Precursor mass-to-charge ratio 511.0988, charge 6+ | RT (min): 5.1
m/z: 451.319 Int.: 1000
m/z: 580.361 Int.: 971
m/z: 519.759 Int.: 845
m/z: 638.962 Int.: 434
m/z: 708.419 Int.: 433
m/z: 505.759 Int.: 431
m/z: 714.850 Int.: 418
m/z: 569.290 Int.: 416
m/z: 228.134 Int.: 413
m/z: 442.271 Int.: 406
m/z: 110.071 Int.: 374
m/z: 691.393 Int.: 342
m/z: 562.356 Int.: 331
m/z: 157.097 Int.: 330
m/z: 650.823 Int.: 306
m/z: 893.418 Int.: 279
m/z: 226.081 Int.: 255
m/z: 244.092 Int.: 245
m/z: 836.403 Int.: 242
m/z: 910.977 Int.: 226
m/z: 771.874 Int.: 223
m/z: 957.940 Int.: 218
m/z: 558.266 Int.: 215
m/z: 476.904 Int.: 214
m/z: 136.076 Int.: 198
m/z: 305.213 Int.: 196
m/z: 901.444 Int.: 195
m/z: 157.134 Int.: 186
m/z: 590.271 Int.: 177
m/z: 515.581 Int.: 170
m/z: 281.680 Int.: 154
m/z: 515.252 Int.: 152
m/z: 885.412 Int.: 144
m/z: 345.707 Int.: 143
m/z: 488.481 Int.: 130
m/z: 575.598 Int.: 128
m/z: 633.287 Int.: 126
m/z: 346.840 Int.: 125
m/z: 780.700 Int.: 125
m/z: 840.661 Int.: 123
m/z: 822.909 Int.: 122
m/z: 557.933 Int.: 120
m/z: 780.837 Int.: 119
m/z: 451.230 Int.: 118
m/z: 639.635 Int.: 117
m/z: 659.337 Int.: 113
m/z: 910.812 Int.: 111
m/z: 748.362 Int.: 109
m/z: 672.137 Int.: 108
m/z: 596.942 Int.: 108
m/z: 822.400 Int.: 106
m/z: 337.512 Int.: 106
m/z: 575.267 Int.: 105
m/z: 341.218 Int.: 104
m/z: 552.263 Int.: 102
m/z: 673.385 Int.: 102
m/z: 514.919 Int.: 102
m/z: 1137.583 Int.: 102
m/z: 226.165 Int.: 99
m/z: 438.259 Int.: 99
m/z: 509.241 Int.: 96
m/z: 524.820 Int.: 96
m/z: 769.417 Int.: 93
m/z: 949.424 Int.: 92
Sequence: [+304.2071]-HIDC[+57.0215]AHVYQNENEVGVAIQEK[+304.2071], high, 99%
PTMs: a TMTpro tag on the N-terminus, carbamidomethylation on C4 and a TMTpro tag on K21 | Calculated mass: 3060.5584 Da | Explained intensity: 75% | Cleavages seen: 14 of 20 | Source protein: Aldo-keto reductase family 1 member B1 (AKR1B1, P15121) | Species: Homo sapiens
Annotation: 110.071 is imm(H); 136.076 is imm(Y); 157.097 is internal-VG; 226.081 is internal-NE-H2O; 226.165 is y1(2+); 228.134 is internal-GVA; 244.092 is internal-NE; 281.680 is y2-H2O(2+); 305.213 is tag ion; 341.218 is internal-GVAI; 345.707 is y3-H2O(2+); 346.840 is b6(3+); 438.259 is y5-NH3(2+); 442.271 is b1; 451.230 is b5(2+); 451.319 is y1; 476.904 is b9(3+); 514.919 is b10(3+); 515.252 is b10(3+) iso1; 519.759 is b6(2+); 524.820 is y7(2+); 557.933 is b11(3+); 558.266 is b11(3+) iso1; 562.356 is y2-H2O; 569.290 is b7(2+); 580.361 is y2; 638.962 is b13(3+); 650.823 is b8(2+); 691.393 is y3-NH3; 708.419 is y3; 714.850 is b9(2+); 771.874 is b10(2+); 836.403 is b11(2+); 893.418 is b12(2+); 901.444 is b5; 949.424 is b13-NH3(2+); 957.940 is b13(2+); 1137.583 is b7

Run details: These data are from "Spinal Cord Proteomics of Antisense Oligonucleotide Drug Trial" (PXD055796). The sample derives from Homo sapiens. Sample conditions: run type: fraction series; material: spinal cord tissue; extract: high-pH reversed-phase peptide fraction; fraction: 58. Digestion was done with trypsin. The mass spectrometer used was Orbitrap Astral, with HCD as the fragmentation method.